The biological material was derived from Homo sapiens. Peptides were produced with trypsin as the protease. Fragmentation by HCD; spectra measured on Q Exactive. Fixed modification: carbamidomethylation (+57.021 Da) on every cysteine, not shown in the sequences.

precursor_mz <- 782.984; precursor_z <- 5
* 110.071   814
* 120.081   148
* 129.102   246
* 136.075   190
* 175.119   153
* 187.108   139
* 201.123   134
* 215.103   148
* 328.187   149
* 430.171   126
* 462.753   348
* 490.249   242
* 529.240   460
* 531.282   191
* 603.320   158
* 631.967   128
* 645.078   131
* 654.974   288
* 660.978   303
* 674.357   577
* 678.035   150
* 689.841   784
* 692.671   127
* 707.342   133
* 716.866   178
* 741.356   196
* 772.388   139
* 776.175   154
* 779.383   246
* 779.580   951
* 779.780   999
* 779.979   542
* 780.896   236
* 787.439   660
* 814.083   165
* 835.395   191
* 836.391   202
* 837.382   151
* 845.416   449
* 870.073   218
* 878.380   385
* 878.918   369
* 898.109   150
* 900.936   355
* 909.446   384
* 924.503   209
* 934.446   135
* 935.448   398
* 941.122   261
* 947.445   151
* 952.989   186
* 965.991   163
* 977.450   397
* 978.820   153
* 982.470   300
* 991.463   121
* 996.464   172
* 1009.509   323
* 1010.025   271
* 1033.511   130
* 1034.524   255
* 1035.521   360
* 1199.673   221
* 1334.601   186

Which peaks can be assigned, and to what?
110.07: imm. H | 120.08: imm. F | 175.12: y1 | 201.12: a2 | 462.75: y8 2+ | 531.28: y9 2+ | 603.32: y5 | 631.97: b16 3+ | 660.98: b17 3+ | 674.36: y6 | 716.87: y12 2+ | 741.36: b19 3+ | 772.39: y13-NH3 2+ | 779.38: precursor-H2O 5+ | 779.58: precursor-NH3 5+ | 779.78: precursor-NH3 5+ M+1 | 779.98: precursor-NH3 5+ M+2 | 780.90: y13 2+ | 787.44: y7 | 814.08: y21 3+ | 845.42: y14 2+ | 870.07: b22 3+ | 878.38: b7 | 878.92: b15 2+ | 898.11: y23 3+ | 900.94: y15-NH3 2+ | 909.45: y15 2+ | 924.50: y8 | 941.12: y24 3+ | 947.45: b16 2+ | 965.99: y16 2+ | 977.45: b8 | 978.82: y25 3+ | 996.46: b25 3+ | 1009.51: y17 2+ | 1035.52: y27 3+ | 1334.60: b11

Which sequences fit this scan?
1. EVCRDFAVLEDHTLAHSLQEQEIEHHLASNVQR, probability 0.99